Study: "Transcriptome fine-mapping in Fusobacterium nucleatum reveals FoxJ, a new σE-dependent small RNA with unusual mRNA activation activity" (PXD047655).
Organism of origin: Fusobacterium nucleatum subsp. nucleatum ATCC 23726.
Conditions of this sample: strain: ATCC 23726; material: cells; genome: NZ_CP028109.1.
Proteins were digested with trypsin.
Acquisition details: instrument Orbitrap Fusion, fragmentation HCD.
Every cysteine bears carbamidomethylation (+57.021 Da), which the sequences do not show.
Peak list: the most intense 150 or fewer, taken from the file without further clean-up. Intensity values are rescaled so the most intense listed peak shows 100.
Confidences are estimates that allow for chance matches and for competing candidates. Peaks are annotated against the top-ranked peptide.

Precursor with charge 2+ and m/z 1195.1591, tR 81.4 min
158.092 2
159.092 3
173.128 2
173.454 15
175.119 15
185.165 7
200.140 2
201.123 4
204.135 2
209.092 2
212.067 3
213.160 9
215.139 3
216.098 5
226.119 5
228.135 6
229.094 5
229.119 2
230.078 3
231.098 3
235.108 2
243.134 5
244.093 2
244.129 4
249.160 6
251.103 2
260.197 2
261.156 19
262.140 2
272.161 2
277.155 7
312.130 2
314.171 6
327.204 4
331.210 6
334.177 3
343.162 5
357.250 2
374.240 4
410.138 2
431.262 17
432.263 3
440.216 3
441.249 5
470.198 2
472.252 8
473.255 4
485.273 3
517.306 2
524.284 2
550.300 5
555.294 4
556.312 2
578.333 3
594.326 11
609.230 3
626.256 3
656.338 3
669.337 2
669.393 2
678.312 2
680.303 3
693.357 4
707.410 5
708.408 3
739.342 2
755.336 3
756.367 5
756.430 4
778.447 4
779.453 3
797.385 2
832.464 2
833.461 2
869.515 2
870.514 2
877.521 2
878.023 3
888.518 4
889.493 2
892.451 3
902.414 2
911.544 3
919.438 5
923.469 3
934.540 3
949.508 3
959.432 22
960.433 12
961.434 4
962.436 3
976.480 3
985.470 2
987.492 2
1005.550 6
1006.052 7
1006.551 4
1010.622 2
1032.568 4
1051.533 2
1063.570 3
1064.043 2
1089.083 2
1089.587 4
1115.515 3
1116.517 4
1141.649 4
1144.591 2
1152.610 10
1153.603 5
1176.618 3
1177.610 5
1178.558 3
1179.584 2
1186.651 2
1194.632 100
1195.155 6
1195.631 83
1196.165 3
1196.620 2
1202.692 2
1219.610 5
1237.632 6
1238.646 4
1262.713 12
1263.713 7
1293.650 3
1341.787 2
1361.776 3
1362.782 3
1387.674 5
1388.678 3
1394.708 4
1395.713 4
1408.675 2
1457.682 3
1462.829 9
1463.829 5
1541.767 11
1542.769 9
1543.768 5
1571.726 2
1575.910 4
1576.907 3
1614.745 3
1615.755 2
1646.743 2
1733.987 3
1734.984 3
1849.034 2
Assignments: 185.17 a2, 213.16 b2, 228.14 GVA internal, 244.13 y2-NH3, 261.16 y2, 272.16 GTI internal, 327.20 b3, 334.18 LYG internal, 374.24 y3, 431.26 y4, 432.26 y4 isotope, 441.25 b4, 524.28 b5-H2O, 594.33 y5, 656.34 b6, 707.41 y6, 708.41 y6 isotope, 778.45 y7, 779.45 y7 isotope, 797.39 b8-NH3, 877.52 y8, 889.49 b18-H2O++, 934.54 y9, 1089.08 y21++, 1089.59 y21++ isotope, 1186.65 precursor-NH3++, 1195.16 precursor++, 1262.71 y12, 1263.71 y12 isotope, 1361.78 y13, 1362.78 y13 isotope, 1462.83 y14, 1463.83 y14 isotope, 1575.91 y15, 1576.91 y15 isotope, 1733.99 y17, 1734.98 y17 isotope
Best hit: VLNNTNGTITVGK[Methyl]EGVALYGINK
ID confidence: 85%
Modifications: methylation on K13
Chemical formula: C105H177N29O34
Calculated monoisotopic mass: 2388.3013 Da
Precursor error: +1.0 ppm
Intensity explained: 23%
Source protein: Autotransporter beta-domain protein (HMPREF0397_1159, D5RD74)
Residues: 1051-1073
Organism: Fusobacterium nucleatum
Measured neutral mass: 2388.304 Da